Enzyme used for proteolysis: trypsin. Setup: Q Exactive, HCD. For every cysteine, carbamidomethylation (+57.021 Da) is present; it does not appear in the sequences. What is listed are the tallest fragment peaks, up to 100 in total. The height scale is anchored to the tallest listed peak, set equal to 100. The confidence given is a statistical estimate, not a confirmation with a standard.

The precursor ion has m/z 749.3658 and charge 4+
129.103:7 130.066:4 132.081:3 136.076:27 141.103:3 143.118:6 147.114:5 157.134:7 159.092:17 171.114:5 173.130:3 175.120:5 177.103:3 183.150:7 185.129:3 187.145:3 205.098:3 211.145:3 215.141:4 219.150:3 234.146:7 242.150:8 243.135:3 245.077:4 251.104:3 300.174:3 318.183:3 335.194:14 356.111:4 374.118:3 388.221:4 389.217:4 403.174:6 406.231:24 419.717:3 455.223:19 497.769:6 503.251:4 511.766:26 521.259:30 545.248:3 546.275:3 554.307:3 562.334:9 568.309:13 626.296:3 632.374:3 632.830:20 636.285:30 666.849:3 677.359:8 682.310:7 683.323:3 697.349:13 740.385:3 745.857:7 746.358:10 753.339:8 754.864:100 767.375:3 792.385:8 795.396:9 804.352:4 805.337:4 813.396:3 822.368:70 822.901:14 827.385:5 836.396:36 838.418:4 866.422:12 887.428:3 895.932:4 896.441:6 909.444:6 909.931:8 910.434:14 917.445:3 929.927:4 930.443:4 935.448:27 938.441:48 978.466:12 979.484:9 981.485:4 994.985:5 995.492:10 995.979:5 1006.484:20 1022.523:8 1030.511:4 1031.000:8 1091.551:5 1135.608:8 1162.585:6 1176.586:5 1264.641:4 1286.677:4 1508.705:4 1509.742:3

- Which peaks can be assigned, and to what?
  y1 +K (147.114), y2 +S (234.146), y3 +T (335.194), y4 +A (406.231), y5 +N[+0.9840] (521.259), y6 +D (636.285), y7 +W (822.368), y8 +I (935.448), y9 +A (1006.484), y11 +GL (1176.586), b4 (545.248), b5 +H (682.310), b6 +L (795.396), b7 +N (909.444), b7 2+ (455.223), b8 +L (1022.523), b8 2+ (511.766), b9 +L (1135.608), b9 2+ (568.309), b10 +E (1264.641), b10 2+ (632.830), b11 2+ +E (697.349), b12 +D (1508.705), b12 2+ (754.864), b13 2+ +Y (836.396), b14 2+ +F (909.931), b15 2+ +G (938.441), b16 2+ +L (994.985), b17 2+ +A (1030.511), b22 3+ (887.428), y1-H2O (129.103), y3-H2O 2+ (159.092), y4-H2O (388.221), y5-H2O (503.251), y7-H2O (804.352), y7-NH3 (805.337), y7-NH3 2+ (403.174), y8-H2O (917.445), y14-H2O 2+ (792.385), b12-H2O 2+ (745.857), b12-NH3 2+ (746.358), b13-H2O 2+ (827.385), b15-NH3 2+ (929.927), int GL-CO (143.118), int LA-CO (157.134), int GL (171.114), int FG-CO (177.103), int LA (185.129), int FG (205.098), int LE-CO (215.141), int GLA (242.150), int LE (243.135), int ED (245.077), int IW (300.174), int FGL (318.183), int EED-H2O (356.111), int EED (374.118), int FGLA (389.217), imm(Y) (136.076), b14 2+ M+1 (910.434), b16 2+ M+1 (995.492)

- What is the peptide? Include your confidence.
  RVCEHLNLLEEDYFGLAIWDN[+0.9840]ATSK
ID confidence: 99%

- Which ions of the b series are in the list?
  b4, b5, b6, b7, b8, b9, b10, b11, b12, b13, b14, b15, b16, b17 and b22.